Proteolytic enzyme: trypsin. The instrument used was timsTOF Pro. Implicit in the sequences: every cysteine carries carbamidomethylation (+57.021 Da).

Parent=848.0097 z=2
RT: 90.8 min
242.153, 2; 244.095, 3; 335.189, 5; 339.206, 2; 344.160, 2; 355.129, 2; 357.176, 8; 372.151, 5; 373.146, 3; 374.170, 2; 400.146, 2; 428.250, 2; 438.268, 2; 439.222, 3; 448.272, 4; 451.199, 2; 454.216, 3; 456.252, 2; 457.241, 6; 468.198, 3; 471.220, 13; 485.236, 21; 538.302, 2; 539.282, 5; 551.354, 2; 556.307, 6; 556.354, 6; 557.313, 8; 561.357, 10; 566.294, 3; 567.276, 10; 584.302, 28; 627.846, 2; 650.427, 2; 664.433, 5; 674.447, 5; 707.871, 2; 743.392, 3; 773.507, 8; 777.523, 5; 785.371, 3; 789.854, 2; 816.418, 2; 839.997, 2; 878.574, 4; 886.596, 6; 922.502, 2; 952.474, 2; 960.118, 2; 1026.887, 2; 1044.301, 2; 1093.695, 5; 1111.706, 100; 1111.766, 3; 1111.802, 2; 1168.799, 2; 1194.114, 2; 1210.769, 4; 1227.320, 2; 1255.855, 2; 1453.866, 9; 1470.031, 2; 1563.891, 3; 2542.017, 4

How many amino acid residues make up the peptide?
Residues: 15.

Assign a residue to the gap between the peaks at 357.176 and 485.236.
The residue matching the gap of 128.060 is glutamine (Q), residue mass 128.059.

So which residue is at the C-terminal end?
K (lysine).

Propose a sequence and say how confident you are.
1. IQDQVPQLVLLLTSK (almost certain, 99%)

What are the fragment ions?
242.15: b2, 335.19: y3, 357.18: b3, 372.15: int QDQ, 438.27: int VPQL, 448.27: y4, 457.24: a4, 471.22: int QDQV, 485.24: b4, 551.35: int PQLVL, 556.31: a5, 556.35: y10++, 561.36: y5, 566.29: b5-H2O, 567.28: b5-NH3, 584.30: b5, 664.43: int PQLVLL, 674.45: y6, 773.51: y7, 886.60: y8, 922.50: b8, 1093.70: y10-H2O, 1111.71: y10, 1210.77: y11, 1453.87: y13, 1563.89: y14-H2O

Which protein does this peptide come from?
Collagen alpha-3(VI) chain (col6a3, A0A9Q9WMY6, Cyprinus carpio), residues 332 to 346; it is shared, with other genes numbering 13.

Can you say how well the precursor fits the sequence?
From the calculated m/z, 848.0062, an error of +4.1 ppm follows.